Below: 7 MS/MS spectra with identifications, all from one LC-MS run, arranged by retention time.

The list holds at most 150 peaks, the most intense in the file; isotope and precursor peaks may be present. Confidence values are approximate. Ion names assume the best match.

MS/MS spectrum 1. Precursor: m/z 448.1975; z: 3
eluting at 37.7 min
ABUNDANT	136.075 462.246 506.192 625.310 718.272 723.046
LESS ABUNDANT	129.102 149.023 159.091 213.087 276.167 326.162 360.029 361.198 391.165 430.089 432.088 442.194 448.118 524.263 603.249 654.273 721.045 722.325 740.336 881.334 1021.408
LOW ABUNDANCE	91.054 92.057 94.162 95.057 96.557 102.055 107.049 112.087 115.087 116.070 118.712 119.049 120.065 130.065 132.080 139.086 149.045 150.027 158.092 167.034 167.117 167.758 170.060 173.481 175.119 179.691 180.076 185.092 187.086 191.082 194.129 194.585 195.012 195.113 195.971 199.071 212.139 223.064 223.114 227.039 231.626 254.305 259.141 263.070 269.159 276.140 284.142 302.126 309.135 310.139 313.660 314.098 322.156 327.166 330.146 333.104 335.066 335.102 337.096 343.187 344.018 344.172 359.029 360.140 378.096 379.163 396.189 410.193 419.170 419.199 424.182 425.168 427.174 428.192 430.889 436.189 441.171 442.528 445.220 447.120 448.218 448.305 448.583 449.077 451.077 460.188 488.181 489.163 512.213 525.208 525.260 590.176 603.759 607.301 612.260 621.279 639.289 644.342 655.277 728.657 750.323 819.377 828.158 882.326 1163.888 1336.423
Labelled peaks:
y1-H2O	102.055
immonium R-NH3	112.087
y1	120.065
immonium Y	136.075
immonium W	159.091
DP-CO internal	185.092
b2-CH4SO	212.139
DP internal	213.087
y3-NH3(2+)	223.114
y3(2+)	231.626
y2-NH3	259.141
M[+15.9949]D internal	263.070
b2	276.140
y2	276.167
b5(2+)	302.126
b3-CH4SO	327.166
WR internal	343.187
M[+15.9949]DD internal	378.096
b3	391.165
y6-H2O(2+)	410.193
y6(2+)	419.199
b7(2+)	441.171
precursor-H2O(3+)	442.194
precursor-H2O(3+) isotope	442.528
y3-NH3	445.220
y3	462.246
b4-H2O	488.181
b4-NH3	489.163
b4	506.192
b8-H2O(2+)	525.208
b5	603.249
y4-H2O	607.301
b9(2+)	612.260
DYWR internal	621.279
y4	625.310
b6-CH4SO	654.273
b6-CH4SO isotope	655.277
b6	718.272
y5-H2O	722.325
y5	740.336
y6-H2O	819.377
b7	881.334
Hits:
- KM[+15.9949]DDPDYWRT, 0.99
Elemental formula: C58H83N15O20S
Mass error: +3.5 ppm
Protein match: Ribosome biogenesis protein BOP1 (BOP1, Q14137)
Protein's organism: Homo sapiens

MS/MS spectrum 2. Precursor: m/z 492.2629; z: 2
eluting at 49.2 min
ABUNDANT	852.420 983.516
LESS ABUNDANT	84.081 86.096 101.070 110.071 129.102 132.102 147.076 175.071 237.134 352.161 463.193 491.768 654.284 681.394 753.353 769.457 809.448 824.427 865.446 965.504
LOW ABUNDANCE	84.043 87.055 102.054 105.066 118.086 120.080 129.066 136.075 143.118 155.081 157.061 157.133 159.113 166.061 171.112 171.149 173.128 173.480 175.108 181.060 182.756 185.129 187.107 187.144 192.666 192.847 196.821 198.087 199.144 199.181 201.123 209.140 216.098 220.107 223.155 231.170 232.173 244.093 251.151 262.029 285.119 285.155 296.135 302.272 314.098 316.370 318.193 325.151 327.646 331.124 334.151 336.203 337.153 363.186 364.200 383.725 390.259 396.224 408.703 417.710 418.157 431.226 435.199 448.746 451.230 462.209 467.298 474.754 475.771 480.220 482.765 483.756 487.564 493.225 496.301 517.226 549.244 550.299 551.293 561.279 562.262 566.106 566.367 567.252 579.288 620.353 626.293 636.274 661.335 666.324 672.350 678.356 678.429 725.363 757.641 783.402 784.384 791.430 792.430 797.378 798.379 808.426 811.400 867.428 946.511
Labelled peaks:
immonium Q-NH3	84.043
immonium L/I	86.096
immonium Q	101.070
immonium H	110.071
y1	132.102
a2	147.076
b2-H2O	157.061
b2	175.071
y2	231.170
y2 isotope	232.173
b3-H2O	285.119
b6(2+)	327.646
SQD internal	331.124
VHV internal	336.203
DVH internal	352.161
y7-H2O(2+)	396.224
b8-H2O(2+)	417.710
b4	418.157
y8(2+)	448.746
DVHV internal	451.230
y4	467.298
QDVH internal	480.220
b5	517.226
y5	566.367
a6	626.293
b6-H2O	636.274
b6	654.284
y6	681.394
a7	725.363
b7	753.353
y7-NH3	792.430
y7	809.448
a8	824.427
b8	852.420
precursor	983.516
Hits:
- SSQDVHVVL, 0.99
Elemental formula: C42H70N12O15
Mass error: +2.9 ppm
Protein match: NSFL1 cofactor p47 (NSFL1C, Q9UNZ2)
Protein's organism: Homo sapiens

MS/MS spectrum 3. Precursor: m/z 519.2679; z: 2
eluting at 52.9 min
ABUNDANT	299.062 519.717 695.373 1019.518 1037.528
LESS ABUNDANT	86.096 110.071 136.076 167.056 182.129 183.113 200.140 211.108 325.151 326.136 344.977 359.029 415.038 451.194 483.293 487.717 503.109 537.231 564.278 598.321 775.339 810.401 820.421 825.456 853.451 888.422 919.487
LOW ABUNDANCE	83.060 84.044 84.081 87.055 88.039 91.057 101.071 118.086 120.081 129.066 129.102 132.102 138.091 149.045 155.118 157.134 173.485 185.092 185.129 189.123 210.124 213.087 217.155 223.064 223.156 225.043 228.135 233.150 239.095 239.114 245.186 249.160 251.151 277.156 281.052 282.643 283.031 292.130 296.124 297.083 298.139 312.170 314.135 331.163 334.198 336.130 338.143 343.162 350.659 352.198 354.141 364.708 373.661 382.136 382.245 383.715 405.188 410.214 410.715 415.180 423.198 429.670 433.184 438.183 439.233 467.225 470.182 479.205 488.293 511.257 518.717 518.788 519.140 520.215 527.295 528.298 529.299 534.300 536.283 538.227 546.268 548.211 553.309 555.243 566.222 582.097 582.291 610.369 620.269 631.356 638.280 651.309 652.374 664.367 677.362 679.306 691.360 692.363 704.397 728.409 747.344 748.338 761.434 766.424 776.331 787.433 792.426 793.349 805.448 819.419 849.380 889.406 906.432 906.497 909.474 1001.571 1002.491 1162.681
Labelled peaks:
immonium Q-NH3	84.044
immonium L/I	86.096
immonium D	88.039
a1	101.071
immonium H	110.071
y1	132.102
a2	200.140
b2-H2O	210.124
b2-NH3	211.108
b2	228.135
y2	245.186
PDT-H2O internal	296.124
PDT internal	314.135
b3-H2O	325.151
b3-NH3	326.136
DTH-H2O internal	336.130
b3	343.162
THL internal	352.198
DTH internal	354.141
y3	382.245
PDTH internal	451.194
DTHL internal	467.225
y4	483.293
b5-H2O	537.231
b5	555.243
PDTHL internal	564.278
y5	598.321
b6-H2O	638.280
y6-H2O	677.362
y6	695.373
b7-H2O	775.339
b7	793.349
y7	810.401
b8-H2O	888.422
b8-NH3	889.406
b8	906.432
y8	909.474
precursor	1037.528
Hits:
- QVDPDTHLL, 0.99
Elemental formula: C45H72N12O16
Mass error: +2.2 ppm
Protein match: WD repeat-containing protein 26 (WDR26, Q9H7D7)
Protein's organism: Homo sapiens

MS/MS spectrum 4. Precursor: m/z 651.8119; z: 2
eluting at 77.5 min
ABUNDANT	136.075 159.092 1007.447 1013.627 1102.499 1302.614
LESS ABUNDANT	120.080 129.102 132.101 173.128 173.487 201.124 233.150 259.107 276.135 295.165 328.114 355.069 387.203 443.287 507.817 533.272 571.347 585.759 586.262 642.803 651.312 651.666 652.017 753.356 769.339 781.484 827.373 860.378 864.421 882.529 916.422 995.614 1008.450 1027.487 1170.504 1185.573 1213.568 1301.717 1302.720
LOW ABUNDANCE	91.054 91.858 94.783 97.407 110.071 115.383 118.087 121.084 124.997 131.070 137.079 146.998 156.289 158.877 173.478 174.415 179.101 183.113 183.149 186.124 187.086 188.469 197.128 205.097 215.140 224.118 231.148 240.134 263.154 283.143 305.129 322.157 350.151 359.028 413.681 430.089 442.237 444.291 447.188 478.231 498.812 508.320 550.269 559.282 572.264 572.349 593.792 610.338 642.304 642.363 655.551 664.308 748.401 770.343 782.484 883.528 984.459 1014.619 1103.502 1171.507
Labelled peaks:
immonium Y	136.075
immonium Y isotope	137.079
immonium W	159.092
a2	173.128
b2-H2O	183.113
b2	201.124
y2	276.135
b3	387.203
YGKE internal	478.231
b4	550.269
precursor-H2O(2+)	642.803
y6	753.356
b7	864.421
y7	916.422
b8	1027.487
y8	1102.499
y8 isotope	1103.502
a9	1185.573
b9	1213.568
precursor	1302.614
Hits:
- SLWYGKEYWA, 0.99
Elemental formula: C65H83N13O16
Mass error: +0.9 ppm
Protein match: Zinc finger protein RFP (TRIM27, P14373)
Protein's organism: Homo sapiens

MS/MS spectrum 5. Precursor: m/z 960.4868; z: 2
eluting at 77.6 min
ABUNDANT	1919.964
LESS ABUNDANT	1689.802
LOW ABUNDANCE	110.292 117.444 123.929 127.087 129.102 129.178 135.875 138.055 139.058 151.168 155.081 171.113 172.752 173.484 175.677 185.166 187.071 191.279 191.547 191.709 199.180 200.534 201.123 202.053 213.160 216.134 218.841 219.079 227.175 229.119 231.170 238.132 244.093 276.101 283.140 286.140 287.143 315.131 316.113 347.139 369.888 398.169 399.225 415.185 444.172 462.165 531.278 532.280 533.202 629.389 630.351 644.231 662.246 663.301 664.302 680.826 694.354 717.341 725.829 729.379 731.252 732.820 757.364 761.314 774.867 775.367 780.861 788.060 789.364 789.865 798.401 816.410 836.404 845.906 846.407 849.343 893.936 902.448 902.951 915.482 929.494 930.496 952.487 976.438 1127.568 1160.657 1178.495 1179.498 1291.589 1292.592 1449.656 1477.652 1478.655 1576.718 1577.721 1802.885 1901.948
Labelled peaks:
b2-CH4SO	155.081
y2-H2O	213.160
b2	219.079
y2	231.170
b3-CH4SO	283.140
b3	347.139
b4-CH4SO	398.169
b4	462.165
b5	533.202
y6	629.389
b6-H2O	644.231
b6	662.246
b7	761.314
b16-H2O(2+)	836.404
b9	976.438
b11	1178.495
b11 isotope	1179.498
b12	1291.589
b12 isotope	1292.592
a14	1449.656
b14	1477.652
b14 isotope	1478.655
b15	1576.718
b15 isotope	1577.721
b16	1689.802
b17	1802.885
precursor	1919.964
Hits:
- AM[+15.9949]QDAEVSKSDIGEVILV, 0.90
Elemental formula: C81H138N20O31S
Mass error: +1.7 ppm
Protein match: Stress-70 protein, mitochondrial (HSPA9, P38646)
Protein's organism: Homo sapiens

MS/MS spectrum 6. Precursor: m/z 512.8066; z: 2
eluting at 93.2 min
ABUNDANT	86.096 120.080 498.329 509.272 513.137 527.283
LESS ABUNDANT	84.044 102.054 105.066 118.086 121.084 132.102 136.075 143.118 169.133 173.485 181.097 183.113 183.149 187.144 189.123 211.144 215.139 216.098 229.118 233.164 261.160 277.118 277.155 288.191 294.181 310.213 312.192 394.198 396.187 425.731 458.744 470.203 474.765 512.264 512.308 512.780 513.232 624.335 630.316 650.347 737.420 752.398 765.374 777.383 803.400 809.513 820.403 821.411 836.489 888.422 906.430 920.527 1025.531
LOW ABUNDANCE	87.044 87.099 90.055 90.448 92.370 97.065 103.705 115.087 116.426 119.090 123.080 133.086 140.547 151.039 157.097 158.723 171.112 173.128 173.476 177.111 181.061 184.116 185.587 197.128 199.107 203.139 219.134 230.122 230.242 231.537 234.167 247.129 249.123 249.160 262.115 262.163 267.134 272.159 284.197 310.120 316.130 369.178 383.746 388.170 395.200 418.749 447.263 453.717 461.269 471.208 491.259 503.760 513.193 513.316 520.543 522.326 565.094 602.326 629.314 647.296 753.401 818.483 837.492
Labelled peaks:
immonium Q-NH3	84.044
immonium L/I	86.096
immonium L/I isotope	87.099
y1	132.102
VG internal	157.097
y2-H2O	171.112
PT-H2O internal	181.097
IP-CO internal	183.149
TI-CO internal	187.144
y2	189.123
TI-H2O internal	197.128
PT internal	199.107
IP internal	211.144
TI internal	215.139
b2	216.098
y3	288.191
PTI-H2O internal	294.181
PIV internal	310.213
PTI internal	312.192
b4-H2O	396.187
y5	498.329
b5-H2O	509.272
PTIPI internal	522.326
b5	527.283
b6	624.335
b7	737.420
y8	809.513
b8-H2O	818.483
b8	836.489
b8 isotope	837.492
Hits:
- SQPTIPIVGI, 0.99
Elemental formula: C47H81N11O14
Mass error: +2.1 ppm

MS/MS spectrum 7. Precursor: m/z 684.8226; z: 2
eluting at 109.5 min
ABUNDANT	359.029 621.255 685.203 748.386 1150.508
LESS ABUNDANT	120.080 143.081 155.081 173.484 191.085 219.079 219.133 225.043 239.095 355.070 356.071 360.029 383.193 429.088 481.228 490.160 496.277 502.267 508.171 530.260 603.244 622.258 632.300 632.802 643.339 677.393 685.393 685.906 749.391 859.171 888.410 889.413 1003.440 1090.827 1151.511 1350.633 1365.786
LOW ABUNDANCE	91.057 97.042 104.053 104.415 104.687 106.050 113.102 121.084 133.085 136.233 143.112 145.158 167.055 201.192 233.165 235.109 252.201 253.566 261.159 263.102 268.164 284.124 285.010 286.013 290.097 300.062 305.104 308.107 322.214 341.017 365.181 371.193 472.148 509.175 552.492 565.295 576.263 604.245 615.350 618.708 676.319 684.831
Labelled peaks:
immonium M	104.053
y1	106.050
immonium F	120.080
immonium F isotope	121.084
PG internal	155.081
a2	191.085
b2	219.079
y2	219.133
FL-CO internal	233.165
DF-CO internal	235.109
FL internal	261.159
DF internal	263.102
LPG internal	268.164
SSD internal	290.097
DLPG internal	383.193
y4	481.228
b5-H2O	490.160
b5	508.171
b5 isotope	509.175
PGLDF internal	530.260
b6-H2O	603.244
b6-H2O isotope	604.245
b6	621.255
b6 isotope	622.258
PGLDFL internal	643.339
y7	748.386
y7 isotope	749.391
b9	888.410
b9 isotope	889.413
b10	1003.440
b11	1150.508
b11 isotope	1151.511
Hits:
- SMSSDLPGLDFLS, 0.99
Elemental formula: C59H93N13O22S
Mass error: +2.0 ppm
Protein match: E3 SUMO-protein ligase PIAS2 (PIAS2, O75928)
Protein's organism: Homo sapiens

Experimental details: The sample was taken from Homo sapiens. The peptides were measured without protease digestion. Mass spectrometer: Orbitrap Fusion.